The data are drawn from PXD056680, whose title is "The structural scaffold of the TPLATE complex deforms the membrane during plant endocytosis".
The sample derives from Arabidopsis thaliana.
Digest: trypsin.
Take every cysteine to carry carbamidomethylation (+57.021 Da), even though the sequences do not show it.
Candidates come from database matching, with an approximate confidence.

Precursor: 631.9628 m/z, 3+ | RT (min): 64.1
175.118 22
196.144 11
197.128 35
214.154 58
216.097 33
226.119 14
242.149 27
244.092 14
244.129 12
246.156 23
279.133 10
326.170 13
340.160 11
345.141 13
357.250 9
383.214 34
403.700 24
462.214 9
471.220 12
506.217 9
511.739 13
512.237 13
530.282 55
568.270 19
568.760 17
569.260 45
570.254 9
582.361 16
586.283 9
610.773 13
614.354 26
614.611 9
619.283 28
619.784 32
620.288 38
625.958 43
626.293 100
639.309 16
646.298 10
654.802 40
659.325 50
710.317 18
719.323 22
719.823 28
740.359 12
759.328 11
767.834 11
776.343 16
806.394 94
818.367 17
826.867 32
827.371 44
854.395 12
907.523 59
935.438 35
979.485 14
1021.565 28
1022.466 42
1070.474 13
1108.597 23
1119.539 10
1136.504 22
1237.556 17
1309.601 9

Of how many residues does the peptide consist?
16 residues.

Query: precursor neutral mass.
The calculation (m/z − 1.00728) × 3 returns 1892.867 Da.

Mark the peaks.
y1: 175.118
y2: 246.156
y3: 383.214
y4: 530.282
y5: 659.325
y6: 806.394
y6^2: 403.700
y7: 935.438
y8: 1022.466
y8^2: 511.739
y9: 1136.504
y9^2: 568.760
y10: 1237.556
y10^2: 619.283
y11^2: 654.802
y12^2: 719.323
y13^2: 776.343
y14^2: 826.867
b2: 242.149
b5: 586.283
y10-NH3^2: 610.773
y12-H2O^2: 710.317
y13-NH3^2: 767.834
b3-NH3: 326.170
b5-H2O: 568.270
b5-NH3: 569.260
b6-H2O: 639.309
b7-H2O: 740.359
b8-H2O: 854.395
b10-H2O: 1070.474
a2: 214.154
parent-H2O^3: 625.958
internal TN: 216.097
internal NE: 244.092
internal TNE: 345.141
y8^2 M+1: 512.237
y10^2 M+1: 619.784
y10^2 M+2: 620.288
y12^2 M+1: 719.823
y14^2 M+1: 827.371

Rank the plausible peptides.
QLTNEATNSEFEFHAR
ID confidence: confident

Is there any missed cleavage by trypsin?
None were missed.

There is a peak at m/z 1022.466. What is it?
For m/z 1022.466, the assignment is y8: the last 8 residues (SEFEFHAR), charge 1+.

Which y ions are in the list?
y1, y2, y3, y4, y5, y6, y7, y8, y9, y10, y11, y12, y13 and y14.